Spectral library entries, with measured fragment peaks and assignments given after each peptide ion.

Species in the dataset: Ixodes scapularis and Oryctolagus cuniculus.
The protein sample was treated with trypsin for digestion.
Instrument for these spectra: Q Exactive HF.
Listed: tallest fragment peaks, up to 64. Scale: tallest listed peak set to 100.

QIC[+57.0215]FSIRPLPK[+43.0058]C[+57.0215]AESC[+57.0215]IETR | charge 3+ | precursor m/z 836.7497
175.120	12	y1
196.146	62	?
197.130	44	?
214.156	72	a2
224.141	35	b2-H2O
225.125	10	b2-NH3
226.156	9	?
242.152	20	b2
269.163	15	PK[+43.0058] internal
276.168	67	y2
280.113	8	?
384.172	24	b3-H2O
385.156	63	b3-NH3
402.183	12	b3
405.212	16	y3
429.194	7	PK[+43.0058]C[+57.0215] internal
441.216	9	?
518.297	14	y4
532.227	8	b4-NH3
549.307	8	b9-H2O(2+)
601.249	11	?
619.262	7	b5-NH3
664.329	8	?
675.815	17	?
678.329	23	y5
688.804	15	y11-NH3(2+)
697.317	34	y11(2+)
765.361	83	y6
816.412	62	?
825.073	26	?
830.747	68	parent-H2O(3+)
858.935	11	?
871.927	9	y14-NH3(2+)
874.468	12	?
876.388	8	y7-H2O
880.440	17	y14(2+)
888.447	33	b7-NH3
894.405	59	y7
915.477	10	?
928.474	8	y15-NH3(2+)
936.981	16	y15(2+)
958.994	27	?
965.442	65	y8
971.985	24	y16-NH3(2+)
980.499	38	y16(2+)
1032.531	33	?
1045.522	23	y17-NH3(2+)
1054.035	37	y17(2+)
1070.590	28	?
1087.621	10	a9
1097.604	9	b9-H2O
1098.586	90	b9-NH3
1104.036	9	?
1112.547	86	?
1115.610	21	b9
1125.494	100	?
1126.037	56	?
1127.490	24	?
1134.049	83	y18(2+)
1212.662	19	b10
1350.637	10	?
1366.741	8	b11-NH3
1376.601	10	y11-NH3
1393.629	9	y11
Posterior probability: 0.90

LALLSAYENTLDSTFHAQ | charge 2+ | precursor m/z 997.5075
157.135	25	a2
185.130	96	b2
199.182	18	LL-CO internal
201.124	13	LS internal
209.105	15	HA internal
227.176	13	LL internal
253.193	46	?
254.151	41	LSA-H2O internal
272.162	22	LSA internal
285.135	12	FH internal
293.115	9	YE internal
296.199	14	LLS-H2O internal
298.214	100	b3
314.210	8	LLS internal
322.142	8	SAY internal
325.189	71	?
339.241	7	?
340.224	9	?
343.201	15	?
355.175	47	y3
367.237	26	?
383.305	15	a4
385.247	19	ALLS internal
411.300	7	b4
417.214	8	?
438.273	43	?
456.284	25	?
473.217	7	STFH internal
488.254	15	?
502.245	22	y4
506.264	10	?
524.347	6	?
544.256	9	?
551.362	8	b6-H2O
569.370	8	b6
588.246	8	?
601.341	12	?
603.287	19	y5
617.294	7	?
619.350	8	?
659.276	11	?
690.326	48	y6
748.387	7	?
805.353	43	y7
918.437	33	y8
987.450	10	?
1001.494	10	?
1019.487	24	y9
1115.538	9	?
1116.503	22	y10-NH3
1133.530	39	y10
1208.545	7	?
1244.568	13	y11-H2O
1245.549	15	y11-NH3
1262.575	38	y11
1279.559	11	?
1350.603	7	?
1408.612	13	y12-NH3
1425.633	45	y12
1437.628	8	?
1496.673	25	y13
1565.697	7	y14-H2O
1566.684	15	y14-NH3
1583.712	51	y14
Posterior probability: 0.99

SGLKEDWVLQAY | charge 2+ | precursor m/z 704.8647
101.072	17	imm(Q)
103.055	4	?
104.054	9	?
104.072	15	?
110.072	15	?
119.050	6	?
120.082	73	?
122.082	100	?
129.103	29	?
130.066	12	?
131.083	5	?
131.119	5	?
136.077	73	imm(Y)
147.113	5	?
155.083	5	?
159.078	5	?
159.093	14	imm(W)
165.056	10	?
175.120	12	?
182.082	44	y1
183.150	5	?
185.166	5	?
187.109	5	?
187.146	8	?
199.145	5	?
200.104	7	?
213.161	5	?
215.141	23	?
221.130	5	?
227.105	12	?
228.136	21	?
229.119	9	?
235.146	5	?
242.152	32	?
246.147	7	?
253.120	23	y2
261.161	5	?
263.140	5	?
276.135	12	?
277.119	10	?
294.149	8	?
301.189	5	?
313.189	5	LQA internal
314.210	25	?
363.168	16	y3-H2O
402.250	9	?
413.278	5	?
530.310	5	?
565.254	5	?
614.329	5	b11(2+)
617.339	18	?
630.315	5	b6
679.295	22	?
688.379	17	?
762.842	9	?
763.343	10	?
816.395	19	b7
819.414	5	?
844.370	7	?
905.390	11	?
915.464	40	b8
925.906	5	?
1028.546	8	b9
1286.748	9	?
Posterior probability: 0.99

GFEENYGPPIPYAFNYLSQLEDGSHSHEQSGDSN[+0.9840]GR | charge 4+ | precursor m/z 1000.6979
277.120	13	FE internal
278.116	11	NY internal
280.203	13	?
308.199	29	PPI internal
332.163	24	PYA internal
334.140	12	b3
337.226	41	?
355.127	14	EEN-H2O internal
365.221	23	GPPI internal
373.138	13	EEN internal
406.164	10	FEE internal
433.218	10	?
434.202	55	y4
463.184	9	b4
482.337	14	?
558.187	11	?
560.202	23	b5-NH3
593.279	14	PYAFN internal
606.250	12	y6
693.284	18	y7
695.273	18	?
723.268	33	b6-NH3
728.301	43	y14(2+)
740.294	32	b6
756.339	16	PYAFNY internal
762.277	9	?
780.291	31	b7-NH3
785.814	15	y15(2+)
797.314	19	b7
821.343	16	y8
841.320	10	y16-H2O(2+)
850.336	22	y16(2+)
906.881	23	y17(2+)
950.389	19	y9
962.396	17	y18-NH3(2+)
966.101	36	y26(3+)
1002.504	10	?
1005.414	11	y19-H2O(2+)
1014.428	55	y19(2+)
1059.497	12	?
1062.483	15	?
1063.157	17	?
1068.171	14	?
1068.491	91	y29(3+)
1070.975	31	y20(2+)
1086.491	13	b10-H2O
1087.474	48	b10-NH3
1088.200	10	?
1104.508	21	b10
1113.637	29	?
1152.501	15	y21(2+)
1174.487	24	y11
1209.526	16	y22(2+)
1283.062	18	y23(2+)
1311.539	11	y12
1318.582	15	y24(2+)
1400.610	11	?
1439.634	14	y26-H2O(2+)
1441.660	19	?
1448.144	15	b26-H2O(2+)
1448.638	100	y26(2+)
1455.599	33	y14
1553.730	16	?
1554.203	17	?
Posterior probability: 0.85